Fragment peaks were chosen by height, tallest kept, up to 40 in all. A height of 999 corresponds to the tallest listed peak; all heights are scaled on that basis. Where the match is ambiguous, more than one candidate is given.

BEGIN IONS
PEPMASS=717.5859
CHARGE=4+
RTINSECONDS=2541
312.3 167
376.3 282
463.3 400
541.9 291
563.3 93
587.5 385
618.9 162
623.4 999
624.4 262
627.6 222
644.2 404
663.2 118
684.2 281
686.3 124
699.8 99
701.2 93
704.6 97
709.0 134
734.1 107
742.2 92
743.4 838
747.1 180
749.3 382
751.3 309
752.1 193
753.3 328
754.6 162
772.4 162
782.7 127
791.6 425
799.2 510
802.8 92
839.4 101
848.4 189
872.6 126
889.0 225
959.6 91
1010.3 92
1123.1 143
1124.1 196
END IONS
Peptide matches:
  [+229.1629]-AYC[+57.0215]EPC[+57.0215]YINTLEQC[+57.0215]NVC[+57.0215]SK[+229.1629] [99%]
Error: -0.7 ppm
Matched intensity: 43%
Protein: Lipoma-preferred partner (LPP, Q93052)
Observed mass: 2866.314 Da
Order taken from the database: A1-E4, P5-C6, Q13-V16
Identified fragments:
- 312.3: y3++
- 376.3: y1
- 463.3: y2
- 623.4: y3
- 624.4: y3 M+1
- 627.6: y8++
- 684.2: y9++
- 701.2: b9++
- 751.3: b10++
- 753.3: b4
- 791.6: y11++
- 848.4: y12++
- 872.6: b12++
- 1010.3: b6

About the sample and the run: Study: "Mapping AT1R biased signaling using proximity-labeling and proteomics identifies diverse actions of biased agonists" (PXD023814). Sample organism: Homo sapiens. Enzyme: trypsin. The technique used to fragment the peptides was CID. Fragment masses are of low resolution, good to about 0.5 m/z.